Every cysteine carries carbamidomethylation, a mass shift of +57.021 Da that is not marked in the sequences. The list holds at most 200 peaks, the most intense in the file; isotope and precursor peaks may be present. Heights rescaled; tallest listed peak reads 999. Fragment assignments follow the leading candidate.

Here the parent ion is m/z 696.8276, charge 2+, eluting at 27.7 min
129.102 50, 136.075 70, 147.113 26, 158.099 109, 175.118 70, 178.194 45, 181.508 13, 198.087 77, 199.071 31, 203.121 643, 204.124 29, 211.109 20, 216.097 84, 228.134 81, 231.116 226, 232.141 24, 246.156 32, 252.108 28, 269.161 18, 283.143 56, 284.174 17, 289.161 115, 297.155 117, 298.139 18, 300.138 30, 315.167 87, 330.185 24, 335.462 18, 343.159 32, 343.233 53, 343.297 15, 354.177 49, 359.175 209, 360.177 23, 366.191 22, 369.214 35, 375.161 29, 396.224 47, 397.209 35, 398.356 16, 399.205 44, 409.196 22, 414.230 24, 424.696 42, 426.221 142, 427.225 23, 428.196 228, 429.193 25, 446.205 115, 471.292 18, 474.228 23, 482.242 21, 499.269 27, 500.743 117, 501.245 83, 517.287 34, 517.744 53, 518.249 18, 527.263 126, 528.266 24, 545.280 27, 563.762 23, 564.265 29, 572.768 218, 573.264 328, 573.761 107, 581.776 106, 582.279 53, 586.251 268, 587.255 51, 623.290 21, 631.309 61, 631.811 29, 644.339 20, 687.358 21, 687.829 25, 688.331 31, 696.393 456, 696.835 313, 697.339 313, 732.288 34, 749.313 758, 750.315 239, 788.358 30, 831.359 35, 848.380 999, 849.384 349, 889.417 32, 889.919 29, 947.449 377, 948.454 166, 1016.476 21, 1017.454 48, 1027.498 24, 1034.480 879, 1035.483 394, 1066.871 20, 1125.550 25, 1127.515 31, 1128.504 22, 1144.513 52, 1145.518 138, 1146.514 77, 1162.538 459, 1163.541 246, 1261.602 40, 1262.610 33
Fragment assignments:
m/z 848.380: y7+
m/z 1034.480: y9+
m/z 749.313: y6+
m/z 203.121: a2+
m/z 1162.538: y10+
m/z 1035.483: y9+ M+1
m/z 947.449: y8+
m/z 849.384: y7+ M+1
m/z 573.264: y10-NH3++
m/z 586.251: y5+
m/z 1163.541: y10+ M+1
m/z 750.315: y6+ M+1
m/z 428.196: b4-H2O+
m/z 231.116: b2+
m/z 572.768: y10-H2O++
m/z 359.175: b3+
m/z 948.454: y8+ M+1
m/z 426.221: y4+
m/z 1145.518: y10-NH3+
m/z 527.263: b5-H2O+
m/z 297.155: int(VQS-H2O)
m/z 289.161: y3+
m/z 446.205: b4+
m/z 573.761: y10-NH3++ M+1
m/z 581.776: y10++
m/z 315.167: int(VQS)
m/z 216.097: int(QS)
m/z 228.134: int(VQ)
m/z 198.087: int(QS-H2O)
m/z 1146.514: y10-NH3+ M+1
m/z 136.075: imm(Y)
m/z 175.118: y1+
m/z 631.309: y11++
m/z 517.744: y9++
m/z 582.279: y10++ M+1
m/z 587.255: y5+ M+1
m/z 1017.454: y9-NH3+
m/z 424.696: y7++
m/z 1261.602: y11+
m/z 831.359: y7-NH3+
m/z 732.288: y6-NH3+
m/z 1262.610: y11+ M+1
m/z 688.331: p-H2O++ M+1
m/z 375.161: y6++
m/z 204.124: a2+ M+1
m/z 631.811: y11++ M+1
m/z 252.108: int(HGG)
m/z 545.280: b5+
m/z 687.829: p-H2O++
m/z 528.266: b5-H2O+ M+1
m/z 232.141: y2+
m/z 474.228: y8++
m/z 427.225: y4+ M+1
m/z 360.177: b3+ M+1
m/z 409.196: y4-NH3+
m/z 1016.476: y9-H2O+
m/z 644.339: b6+
m/z 518.249: y9++ M+1
Call: MVQSVVYCHGGR, probability 0.99
Molecular formula: C58H93N19O17S2 | Calculated mass: 1391.6438 Da | Precursor mass error: -2.3 ppm | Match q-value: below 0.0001 | Observed mass: 1391.641 Da | Order not shown by the fragments: none

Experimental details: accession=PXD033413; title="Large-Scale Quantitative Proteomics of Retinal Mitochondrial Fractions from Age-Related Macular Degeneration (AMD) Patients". The sample is from Homo sapiens. Conditions of this sample: material: retinal pigment epithelium, organelle-enriched fraction; clinical group: early AMD (Minnesota Grading System stage 2). The proteins were cleaved with trypsin. Source instrument: Orbitrap Fusion Lumos.